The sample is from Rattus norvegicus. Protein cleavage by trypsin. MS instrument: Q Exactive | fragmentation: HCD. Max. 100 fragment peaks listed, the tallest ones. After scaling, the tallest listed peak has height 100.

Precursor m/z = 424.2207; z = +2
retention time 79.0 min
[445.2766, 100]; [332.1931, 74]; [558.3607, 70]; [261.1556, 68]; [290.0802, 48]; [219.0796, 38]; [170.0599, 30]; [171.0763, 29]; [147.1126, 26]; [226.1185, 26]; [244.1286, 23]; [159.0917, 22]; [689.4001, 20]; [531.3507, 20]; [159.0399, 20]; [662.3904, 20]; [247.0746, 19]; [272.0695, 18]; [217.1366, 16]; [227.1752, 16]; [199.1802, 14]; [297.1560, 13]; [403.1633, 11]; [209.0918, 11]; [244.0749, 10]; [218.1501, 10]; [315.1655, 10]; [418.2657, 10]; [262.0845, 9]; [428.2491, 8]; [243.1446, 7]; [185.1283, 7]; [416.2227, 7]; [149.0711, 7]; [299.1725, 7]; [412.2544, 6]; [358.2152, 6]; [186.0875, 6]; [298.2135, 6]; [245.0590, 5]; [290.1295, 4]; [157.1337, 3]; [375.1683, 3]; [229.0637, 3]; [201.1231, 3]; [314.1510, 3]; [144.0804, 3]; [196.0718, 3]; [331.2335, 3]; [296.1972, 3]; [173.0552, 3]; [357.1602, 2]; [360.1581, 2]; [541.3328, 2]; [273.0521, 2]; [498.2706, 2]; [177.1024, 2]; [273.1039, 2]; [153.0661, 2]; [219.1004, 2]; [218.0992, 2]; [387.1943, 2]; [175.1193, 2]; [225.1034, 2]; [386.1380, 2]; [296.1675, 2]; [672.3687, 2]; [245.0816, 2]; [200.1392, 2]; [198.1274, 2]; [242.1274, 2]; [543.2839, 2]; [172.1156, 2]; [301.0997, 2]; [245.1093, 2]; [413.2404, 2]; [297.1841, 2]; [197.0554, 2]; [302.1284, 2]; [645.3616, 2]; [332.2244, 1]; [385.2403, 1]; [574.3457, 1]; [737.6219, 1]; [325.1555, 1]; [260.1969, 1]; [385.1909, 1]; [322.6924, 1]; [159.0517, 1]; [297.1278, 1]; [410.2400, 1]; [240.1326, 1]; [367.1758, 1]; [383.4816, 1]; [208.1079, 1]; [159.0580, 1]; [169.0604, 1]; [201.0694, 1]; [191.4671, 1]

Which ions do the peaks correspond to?
y1 147.1126
y2 261.1556
y3 332.1931
y4 445.2766
y5 558.3607
y6 689.4001
b1 159.0399
b2 290.0802
b3 403.1633
y2-H2O 243.1446
y2-NH3 244.1286
y3-NH3 315.1655
y4-NH3 428.2491
y5-NH3 541.3328
y6-NH3 672.3687
b2-H2O 272.0695
a2 262.0845
a3 375.1683
int(LA-CO) 157.1337
int(LA) 185.1283
int(AN) 186.0875
int(LL-CO) 199.1802
int(LL) 227.1752
int(LLA) 298.2135
int(LAN) 299.1725
int(MLL) 358.2152
int(LLAN) 412.2544

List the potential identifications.
[+43.0058]-DMLLANK
P(correct): 85%
Also possible: none found

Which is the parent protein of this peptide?
Large ribosomal subunit protein uL10 (Rplp0, P19945), residues 100 to 106.

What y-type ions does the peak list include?
y1, y2, y3, y4, y5 and y6.

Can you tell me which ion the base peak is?
mz=445.2766; ion=y4; description=the last 4 residues (LANK), charge 1+